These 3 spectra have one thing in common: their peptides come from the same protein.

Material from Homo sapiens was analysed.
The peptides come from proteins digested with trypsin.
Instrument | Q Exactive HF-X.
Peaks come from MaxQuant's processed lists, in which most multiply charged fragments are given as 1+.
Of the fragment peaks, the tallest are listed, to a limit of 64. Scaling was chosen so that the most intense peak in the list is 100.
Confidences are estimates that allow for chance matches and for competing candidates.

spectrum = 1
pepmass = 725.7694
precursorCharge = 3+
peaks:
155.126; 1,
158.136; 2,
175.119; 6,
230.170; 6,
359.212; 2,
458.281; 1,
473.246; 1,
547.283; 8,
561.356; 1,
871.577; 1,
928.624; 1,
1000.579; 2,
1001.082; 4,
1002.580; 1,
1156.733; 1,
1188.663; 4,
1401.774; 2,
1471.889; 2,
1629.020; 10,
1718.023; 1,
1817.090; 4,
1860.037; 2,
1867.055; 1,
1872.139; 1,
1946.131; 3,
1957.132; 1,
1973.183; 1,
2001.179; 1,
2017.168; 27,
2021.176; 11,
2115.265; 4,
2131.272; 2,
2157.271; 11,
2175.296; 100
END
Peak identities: 175.119: y1 +R | 547.283: y5 | 1718.023: y11 | 1817.090: y12 +V | 359.212: b1 +(+229.16)-E | 458.281: b2 +V | 928.624: b4 +LK(+229.16) | 1156.733: b6 +VE | 1629.020: b8 +K(+229.16)D | 1872.139: b11 +AAT | 2001.179: b12 +E | 1973.183: a12 | 2175.296: prec | 230.170: intact tag
Peptide call: (+229.16)-EVLK(+229.16)VEK(+229.16)DAATER
Estimated confidence: 99%
Other candidates: none

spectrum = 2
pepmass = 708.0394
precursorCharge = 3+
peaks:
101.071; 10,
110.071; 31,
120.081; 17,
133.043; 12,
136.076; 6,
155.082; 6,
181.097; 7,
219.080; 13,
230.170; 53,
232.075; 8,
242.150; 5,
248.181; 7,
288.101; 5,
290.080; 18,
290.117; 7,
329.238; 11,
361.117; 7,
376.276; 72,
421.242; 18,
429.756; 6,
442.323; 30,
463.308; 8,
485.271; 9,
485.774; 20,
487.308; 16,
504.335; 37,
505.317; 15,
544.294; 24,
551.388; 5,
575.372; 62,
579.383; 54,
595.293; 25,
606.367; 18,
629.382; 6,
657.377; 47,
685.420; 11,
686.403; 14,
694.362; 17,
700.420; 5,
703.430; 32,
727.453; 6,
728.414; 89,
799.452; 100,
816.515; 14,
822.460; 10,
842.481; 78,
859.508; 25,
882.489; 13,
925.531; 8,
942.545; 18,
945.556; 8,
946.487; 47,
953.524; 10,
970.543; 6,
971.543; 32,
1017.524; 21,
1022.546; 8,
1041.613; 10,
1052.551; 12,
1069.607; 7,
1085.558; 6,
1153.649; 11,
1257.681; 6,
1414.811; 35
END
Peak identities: 376.276: y1 +K(+229.16) | 504.335: y2 +Q | 575.372: y3 +A | 703.430: y4 +Q | 816.515: y5 +L | 945.556: y6 +E | 544.294: b3 +(+229.16)-GQE | 657.377: b4 +L | 728.414: b5 +A | 799.452: b6 +A | 946.487: b7 +M(+15.99) | 1017.524: b8 +A | 487.308: y2-NH3 | 685.420: y4-H2O | 686.403: y4-NH3 | 882.489: b7-CH4SO | 953.524: b8-CH4SO | 629.382: a4 | 700.420: a5 | 219.080: int(AM(+15.99)) | 232.075: int(AC(+57.02)) | 242.150: int(LQ) | 290.080: int(C(+57.02)E) | 290.117: int(AAM(+15.99)) | 361.117: int(AC(+57.02)E) | 101.071: imm Q | 133.043: imm C(cam) | 230.170: intact tag
Peptide call: (+229.16)-GQELAAM(+15.99)AC(+57.02)ELQAQK(+229.16)
Estimated confidence: 99%
Other candidates: none

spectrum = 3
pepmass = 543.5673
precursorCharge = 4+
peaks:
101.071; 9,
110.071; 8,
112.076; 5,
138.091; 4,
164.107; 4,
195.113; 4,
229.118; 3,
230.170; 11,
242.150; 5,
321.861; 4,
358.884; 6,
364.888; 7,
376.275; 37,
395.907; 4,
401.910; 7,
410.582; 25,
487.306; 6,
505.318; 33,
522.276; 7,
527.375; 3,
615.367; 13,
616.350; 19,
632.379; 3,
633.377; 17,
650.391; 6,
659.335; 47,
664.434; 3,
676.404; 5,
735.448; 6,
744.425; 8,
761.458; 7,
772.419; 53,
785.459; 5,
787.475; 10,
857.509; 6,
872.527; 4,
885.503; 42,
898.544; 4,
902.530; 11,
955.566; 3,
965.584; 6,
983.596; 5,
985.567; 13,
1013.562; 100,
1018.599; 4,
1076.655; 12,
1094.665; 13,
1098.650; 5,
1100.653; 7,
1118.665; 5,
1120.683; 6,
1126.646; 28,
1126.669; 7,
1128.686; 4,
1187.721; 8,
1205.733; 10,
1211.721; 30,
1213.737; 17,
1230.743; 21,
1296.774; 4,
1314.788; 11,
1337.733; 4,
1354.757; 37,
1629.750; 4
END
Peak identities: 376.275: y1 +K(+229.16) | 505.318: y2 +E | 633.377: y3 +Q | 522.276: b2 +(+229.16)-YE | 659.335: b3 +H | 772.419: b4 +L | 885.503: b5 +L | 1013.562: b6 +Q | 1126.646: b7 +L | 1354.757: b9 +LD | 487.306: y2-H2O | 615.367: y3-H2O | 616.350: y3-NH3 | 1337.733: b9-NH3 | 744.425: a4 | 857.509: a5 | 985.567: a6 | 1098.650: a7 | 229.118: int(LD) | 242.150: int(LQ) | 101.071: imm Q | 110.071: imm H | 230.170: intact tag
Peptide call: (+229.16)-YEHLLQLLDLAQEK(+229.16)
Estimated confidence: 99%
Other candidates: none

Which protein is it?
Periplakin (PPL, O60437).